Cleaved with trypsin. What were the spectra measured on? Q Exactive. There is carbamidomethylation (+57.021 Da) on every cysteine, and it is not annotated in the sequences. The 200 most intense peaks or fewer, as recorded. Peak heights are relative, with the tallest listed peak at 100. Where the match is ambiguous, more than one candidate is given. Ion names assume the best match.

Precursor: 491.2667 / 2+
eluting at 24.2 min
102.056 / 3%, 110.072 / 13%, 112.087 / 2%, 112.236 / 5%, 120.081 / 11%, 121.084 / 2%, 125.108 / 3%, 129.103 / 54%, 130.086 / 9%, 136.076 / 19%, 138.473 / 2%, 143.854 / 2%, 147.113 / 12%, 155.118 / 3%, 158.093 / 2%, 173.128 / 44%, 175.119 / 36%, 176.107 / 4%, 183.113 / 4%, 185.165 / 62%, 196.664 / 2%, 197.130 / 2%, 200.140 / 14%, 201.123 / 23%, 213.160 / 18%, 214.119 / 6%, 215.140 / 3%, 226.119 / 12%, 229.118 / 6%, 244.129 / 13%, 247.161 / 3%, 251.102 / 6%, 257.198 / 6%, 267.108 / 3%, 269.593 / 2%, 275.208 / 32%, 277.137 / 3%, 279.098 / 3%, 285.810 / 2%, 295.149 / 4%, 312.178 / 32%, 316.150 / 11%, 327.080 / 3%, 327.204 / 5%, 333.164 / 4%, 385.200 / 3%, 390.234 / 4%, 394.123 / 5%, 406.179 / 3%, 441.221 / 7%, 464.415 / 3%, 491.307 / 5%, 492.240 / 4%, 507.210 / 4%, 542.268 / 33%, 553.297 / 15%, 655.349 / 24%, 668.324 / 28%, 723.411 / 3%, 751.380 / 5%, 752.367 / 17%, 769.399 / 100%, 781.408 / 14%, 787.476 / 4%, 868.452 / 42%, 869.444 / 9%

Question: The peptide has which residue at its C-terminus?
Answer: Residue: lysine (K).

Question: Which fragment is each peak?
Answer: y1-H2O at 129.103 | y1-NH3 at 130.086 | imm. Y at 136.076 | y1 at 147.113 | a2 at 173.128 | b2-H2O at 183.113 | b2 at 201.123 | y2-H2O at 257.198 | y2 at 275.208 | int(SID) at 316.150 | y3 at 390.234 | int(DYD) at 394.123 | int(IDYD) at 507.210 | y4 at 553.297 | y5 at 668.324 | y6 at 781.408

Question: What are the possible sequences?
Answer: LSIDYDKK
Confidence in the match: 0.99
Likely interfering peptide: IVNLTEHR (2+), giving y1 at 175.119 | b2 at 213.160 | y2 at 312.178 | b3 at 327.204 | y3 at 441.221 | y4 at 542.268 | y5 at 655.349 | y6 at 769.399